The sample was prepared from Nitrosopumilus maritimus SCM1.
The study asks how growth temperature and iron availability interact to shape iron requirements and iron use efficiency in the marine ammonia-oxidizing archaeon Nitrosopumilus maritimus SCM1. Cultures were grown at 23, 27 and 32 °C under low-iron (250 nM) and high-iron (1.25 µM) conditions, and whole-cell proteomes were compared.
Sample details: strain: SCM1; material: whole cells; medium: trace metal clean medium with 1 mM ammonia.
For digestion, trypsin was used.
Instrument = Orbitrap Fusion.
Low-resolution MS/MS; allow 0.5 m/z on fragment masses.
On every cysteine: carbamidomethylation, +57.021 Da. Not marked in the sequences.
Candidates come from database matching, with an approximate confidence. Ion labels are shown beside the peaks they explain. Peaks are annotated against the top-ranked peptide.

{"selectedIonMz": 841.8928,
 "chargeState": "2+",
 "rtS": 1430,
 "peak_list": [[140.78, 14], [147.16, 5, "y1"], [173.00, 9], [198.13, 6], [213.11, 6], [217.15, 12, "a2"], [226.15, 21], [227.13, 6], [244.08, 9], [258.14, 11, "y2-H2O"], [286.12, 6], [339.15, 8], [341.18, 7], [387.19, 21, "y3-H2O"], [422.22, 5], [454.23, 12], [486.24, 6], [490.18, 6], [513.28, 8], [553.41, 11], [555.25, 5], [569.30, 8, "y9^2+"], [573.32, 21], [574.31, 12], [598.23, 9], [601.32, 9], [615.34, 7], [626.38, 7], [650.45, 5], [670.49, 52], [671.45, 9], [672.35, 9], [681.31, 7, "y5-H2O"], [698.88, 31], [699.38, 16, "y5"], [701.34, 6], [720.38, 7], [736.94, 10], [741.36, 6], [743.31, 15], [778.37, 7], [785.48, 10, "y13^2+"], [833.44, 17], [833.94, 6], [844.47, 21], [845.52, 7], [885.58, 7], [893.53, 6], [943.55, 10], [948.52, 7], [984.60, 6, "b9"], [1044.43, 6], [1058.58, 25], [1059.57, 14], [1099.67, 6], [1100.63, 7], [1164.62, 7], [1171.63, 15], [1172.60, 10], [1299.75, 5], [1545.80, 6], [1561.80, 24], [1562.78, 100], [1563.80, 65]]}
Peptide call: IMATEHTAEFFEEK, probable, 90%
PTMs: none
Matched intensity: 11%
Bonds covered: 4 of 13
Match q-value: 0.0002
Protein: Carbamoyl phosphate synthase arginine-specific large chain (Nmar_1085, A9A4K3)